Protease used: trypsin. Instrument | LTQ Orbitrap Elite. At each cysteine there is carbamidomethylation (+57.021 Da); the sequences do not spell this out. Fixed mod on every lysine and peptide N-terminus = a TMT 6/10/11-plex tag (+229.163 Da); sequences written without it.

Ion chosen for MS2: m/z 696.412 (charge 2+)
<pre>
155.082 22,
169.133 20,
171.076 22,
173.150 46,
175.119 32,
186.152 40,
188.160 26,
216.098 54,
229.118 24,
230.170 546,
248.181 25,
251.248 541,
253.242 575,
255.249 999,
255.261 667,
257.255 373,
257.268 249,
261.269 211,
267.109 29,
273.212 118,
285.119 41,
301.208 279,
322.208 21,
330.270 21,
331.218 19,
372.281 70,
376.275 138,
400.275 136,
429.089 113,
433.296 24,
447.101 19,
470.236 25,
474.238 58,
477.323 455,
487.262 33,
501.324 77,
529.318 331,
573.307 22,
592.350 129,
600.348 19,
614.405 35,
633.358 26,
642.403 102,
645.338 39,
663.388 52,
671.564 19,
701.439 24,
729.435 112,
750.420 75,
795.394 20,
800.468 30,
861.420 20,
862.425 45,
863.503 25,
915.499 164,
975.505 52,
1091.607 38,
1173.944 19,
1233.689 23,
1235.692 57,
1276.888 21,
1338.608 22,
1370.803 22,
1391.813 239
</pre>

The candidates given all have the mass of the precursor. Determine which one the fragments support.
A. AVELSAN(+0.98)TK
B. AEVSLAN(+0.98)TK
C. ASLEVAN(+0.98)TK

Candidate A: AVELSAN(+0.98)TK.

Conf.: 0.99
Identified fragments:
230.17	intact tag
273.21	a1
301.21	b1
372.28	a2
376.28	y1
400.28	b2
477.32	y2
501.32	a3
529.32	b3
592.35	y3
614.41	a4
642.40	b4
663.39	y4
701.44	a5
729.44	b5
750.42	y5
800.47	b6
863.50	y6
915.50	b7
1091.61	y8
1391.81	p